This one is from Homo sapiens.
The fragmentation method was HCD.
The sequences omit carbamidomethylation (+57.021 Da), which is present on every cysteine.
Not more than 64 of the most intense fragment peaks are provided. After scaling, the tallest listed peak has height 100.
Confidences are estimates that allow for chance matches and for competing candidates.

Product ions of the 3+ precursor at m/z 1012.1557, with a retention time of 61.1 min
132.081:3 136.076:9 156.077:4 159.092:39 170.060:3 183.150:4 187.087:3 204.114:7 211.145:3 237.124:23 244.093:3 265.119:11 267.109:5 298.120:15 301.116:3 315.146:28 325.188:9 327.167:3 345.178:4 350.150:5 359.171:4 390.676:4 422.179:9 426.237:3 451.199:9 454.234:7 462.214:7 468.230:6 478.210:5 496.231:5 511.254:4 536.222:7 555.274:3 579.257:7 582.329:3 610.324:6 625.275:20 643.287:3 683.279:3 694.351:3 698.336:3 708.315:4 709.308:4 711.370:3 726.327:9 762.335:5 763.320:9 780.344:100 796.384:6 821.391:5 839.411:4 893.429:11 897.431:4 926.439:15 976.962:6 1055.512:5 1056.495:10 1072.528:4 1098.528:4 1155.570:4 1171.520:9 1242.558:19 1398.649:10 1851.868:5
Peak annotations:
156.08	y1
422.18	y3
536.22	y4
780.34	y6
390.68	y6++
893.43	y7
1056.50	y8
1171.52	y9
1242.56	y10
1398.65	y12
1851.87	y16
976.96	y17++
1098.53	y20++
265.12	b2
451.20	b3
579.26	b4
726.33	b5
839.41	b6
926.44	b7
267.11	y2-H2O
762.34	y6-H2O
763.32	y6-NH3
708.32	b5-H2O
237.12	a2
698.34	a5
183.15	int PL-CO
211.15	int PL
244.09	int NE
301.12	int NEG
315.15	int WQ
325.19	int PLN
345.18	int SGVT
350.15	int YW
359.17	int PFN
426.24	int TPLN
454.23	int PLNE
462.21	int WQF
478.21	int YWQ
496.23	int PFNH
511.25	int PLNEG
610.32	int PLNEGV
625.28	int YWQF
136.08	Imm-Y
159.09	Imm-W
Candidate: TYWQFLSGVTPLNEGVADYIPFNHEH
Match confidence: 0.99
Chemical formula: C142H196N34O41; Monoisotopic mass: 3033.4297 Da; Protein: Cobalamin binding intrinsic factor (CBLIF, P27352); Residues: 384-409; Species: Homo sapiens; Measured neutral mass: 3033.445 Da